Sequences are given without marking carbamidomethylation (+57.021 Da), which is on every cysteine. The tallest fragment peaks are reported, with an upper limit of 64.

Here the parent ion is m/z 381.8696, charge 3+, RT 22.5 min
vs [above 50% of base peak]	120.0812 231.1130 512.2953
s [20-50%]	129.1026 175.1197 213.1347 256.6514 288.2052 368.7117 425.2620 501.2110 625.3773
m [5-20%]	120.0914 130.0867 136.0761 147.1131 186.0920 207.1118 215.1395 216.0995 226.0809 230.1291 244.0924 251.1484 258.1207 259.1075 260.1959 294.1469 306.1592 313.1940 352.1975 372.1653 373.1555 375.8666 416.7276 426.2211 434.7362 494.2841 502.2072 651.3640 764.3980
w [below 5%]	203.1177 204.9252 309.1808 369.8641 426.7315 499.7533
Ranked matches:
1) QFNELSHLR - 99%
Modified residues: none | Molecular formula: C50H78N16O15 | Monoisotopic mass: 1142.5833 Da | Intensity explained: 66% | Bond coverage: 6 of 8 | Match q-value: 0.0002
Fragment assignments: 175.1197 is y1 +R, 288.2052 is y2 +L, 425.2620 is y3 +H, 213.1347 is y3 2+, 512.2953 is y4 +S, 256.6514 is y4 2+, 625.3773 is y5 +L, 313.1940 is y5 2+, 434.7362 is y7 2+ +NE, 494.2841 is y4-H2O, 368.7117 is y6-H2O 2+, 426.2211 is y7-NH3 2+, 499.7533 is y8-NH3 2+, 258.1207 is b2-H2O, 259.1075 is b2-NH3, 372.1653 is b3-H2O, 373.1555 is b3-NH3, 501.2110 is b4-H2O, 375.8666 is precursor-H2O 3+, 216.0995 is int(NE-CO), 226.0809 is int(NE-H2O), 244.0924 is int(NE), 251.1484 is int(HL), 120.0812 is imm(F)

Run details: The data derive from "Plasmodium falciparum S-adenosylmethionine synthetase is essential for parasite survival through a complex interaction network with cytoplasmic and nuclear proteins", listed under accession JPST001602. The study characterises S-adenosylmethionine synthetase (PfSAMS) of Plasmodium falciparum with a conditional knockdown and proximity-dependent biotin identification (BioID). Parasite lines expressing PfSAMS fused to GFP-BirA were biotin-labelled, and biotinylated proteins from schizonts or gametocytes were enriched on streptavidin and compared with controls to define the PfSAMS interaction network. Experimental condition: organism: Plasmodium falciparum; strain: NF54; extract: streptavidin pull-down of biotinylated proteins; method: nanoLC-MS/MS Orbitrap Exploris 480 DDA positive mode. Proteins were subjected to digestion with trypsin. Fragmentation technique: HCD.